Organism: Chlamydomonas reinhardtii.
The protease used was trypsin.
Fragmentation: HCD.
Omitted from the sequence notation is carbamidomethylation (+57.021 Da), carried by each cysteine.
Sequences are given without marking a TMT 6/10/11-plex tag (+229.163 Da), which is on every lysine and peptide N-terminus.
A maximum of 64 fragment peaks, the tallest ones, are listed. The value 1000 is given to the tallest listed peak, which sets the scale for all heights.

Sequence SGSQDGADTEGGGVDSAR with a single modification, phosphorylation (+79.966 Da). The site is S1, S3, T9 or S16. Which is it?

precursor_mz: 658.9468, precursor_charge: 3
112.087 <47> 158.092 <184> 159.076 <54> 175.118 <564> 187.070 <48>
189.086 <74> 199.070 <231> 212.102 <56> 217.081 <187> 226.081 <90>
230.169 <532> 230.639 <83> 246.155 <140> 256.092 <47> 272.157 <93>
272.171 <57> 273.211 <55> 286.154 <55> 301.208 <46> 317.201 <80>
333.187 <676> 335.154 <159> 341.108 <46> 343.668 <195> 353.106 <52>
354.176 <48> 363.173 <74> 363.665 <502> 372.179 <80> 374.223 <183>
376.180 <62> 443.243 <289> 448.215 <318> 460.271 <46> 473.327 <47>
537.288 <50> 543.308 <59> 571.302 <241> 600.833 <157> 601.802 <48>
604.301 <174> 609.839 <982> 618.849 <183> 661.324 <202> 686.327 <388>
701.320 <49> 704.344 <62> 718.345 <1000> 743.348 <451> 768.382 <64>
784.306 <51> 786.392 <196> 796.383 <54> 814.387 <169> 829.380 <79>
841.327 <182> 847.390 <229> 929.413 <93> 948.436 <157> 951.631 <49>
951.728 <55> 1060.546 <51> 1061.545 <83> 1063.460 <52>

Answer: S3 (SGS[Phospho]QDGADTEGGGVDSAR). For b1+ at 317.201 and b2+ at 374.223, S3 gives a match and placement on S1 gives none. On the basis of b6+ at 841.327, y10+ at 948.436 and y11+ at 1063.460, the site that fits is S3, not T9. A modification at S3 accounts for y3+ at 333.187, y4+ at 448.215 and y8+ at 718.345, whereas one at S16 does not.

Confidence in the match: high
Explained peaks: y1+ at 175.118, y2+ at 246.155, y3+ at 333.187, y4+ at 448.215, y6+ at 604.301, y7+ at 661.324, y8+ at 718.345, y9+ at 847.390, y10+ at 948.436, y11+ at 1063.460, b1+ at 317.201, b2+ at 374.223, b5+ at 784.306, b6+ at 841.327, y1-NH3+ at 158.092, y8-NH3+ at 701.320, y9-H2O+ at 829.380, b3-H3PO4+ at 443.243, b4-H3PO4+ at 571.302, b5-H3PO4+ at 686.327, b6-H3PO4+ at 743.348, b7-H3PO4+ at 814.387, b8-H3PO4+ at 929.413, SA internal at 159.076, AD internal at 187.070, DT-CO internal at 189.086, DT-H2O internal at 199.070, DT internal at 217.081, immonium R-NH3 at 112.087, whole tag at 230.169